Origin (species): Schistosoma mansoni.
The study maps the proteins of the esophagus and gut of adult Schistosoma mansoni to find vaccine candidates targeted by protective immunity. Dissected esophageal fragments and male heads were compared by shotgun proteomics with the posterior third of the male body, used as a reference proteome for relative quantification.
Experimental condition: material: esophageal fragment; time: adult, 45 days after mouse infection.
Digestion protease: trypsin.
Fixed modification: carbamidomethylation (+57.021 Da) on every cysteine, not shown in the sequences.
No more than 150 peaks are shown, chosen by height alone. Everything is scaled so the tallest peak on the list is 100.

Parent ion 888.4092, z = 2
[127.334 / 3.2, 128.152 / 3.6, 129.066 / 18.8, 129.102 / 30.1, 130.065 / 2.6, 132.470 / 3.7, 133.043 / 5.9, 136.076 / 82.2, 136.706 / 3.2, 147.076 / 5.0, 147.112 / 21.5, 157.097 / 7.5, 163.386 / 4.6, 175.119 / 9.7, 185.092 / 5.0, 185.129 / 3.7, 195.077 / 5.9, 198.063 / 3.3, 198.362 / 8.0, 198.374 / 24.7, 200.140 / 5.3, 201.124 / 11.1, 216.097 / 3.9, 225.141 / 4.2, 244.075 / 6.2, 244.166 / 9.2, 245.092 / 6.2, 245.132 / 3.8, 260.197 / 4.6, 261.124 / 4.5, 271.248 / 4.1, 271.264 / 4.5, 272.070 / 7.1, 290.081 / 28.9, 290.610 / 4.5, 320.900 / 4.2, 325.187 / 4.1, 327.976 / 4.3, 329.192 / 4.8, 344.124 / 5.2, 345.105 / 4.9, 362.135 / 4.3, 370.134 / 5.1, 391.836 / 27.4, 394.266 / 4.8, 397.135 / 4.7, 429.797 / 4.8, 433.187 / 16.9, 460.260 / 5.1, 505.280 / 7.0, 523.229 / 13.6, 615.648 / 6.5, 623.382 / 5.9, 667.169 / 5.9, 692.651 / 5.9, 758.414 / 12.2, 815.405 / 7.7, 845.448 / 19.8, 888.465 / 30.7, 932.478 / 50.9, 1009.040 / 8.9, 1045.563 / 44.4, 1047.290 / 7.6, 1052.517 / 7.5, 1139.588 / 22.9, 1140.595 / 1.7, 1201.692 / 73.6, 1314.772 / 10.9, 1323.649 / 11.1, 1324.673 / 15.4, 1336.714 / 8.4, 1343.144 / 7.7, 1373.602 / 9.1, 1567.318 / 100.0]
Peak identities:
147.11 y(1) +K
244.17 y(2) +P
505.28 y(4) +NF
815.41 y(6) +YF
1139.59 y(9) +PLN
290.08 b(2) +EC
129.10 y(1)-H2O
272.07 b(2)-H2O
325.19 internal-PLN
133.04 immonium C(cam)
136.08 immonium Y
1140.60 y(9) 13C
ID: ECYPSPLNYFNFPK
Estimated confidence: confident, 99%
Modified residues: only the fixed ones
Elemental formula: C84H114N18O23S
Intensity explained: 24%
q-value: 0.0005
Precursor neutral mass: 1774.804 Da
Residues the ladder does not order: E1-C2, Y3-S5, P6-N8, Y9-F10, N11-F12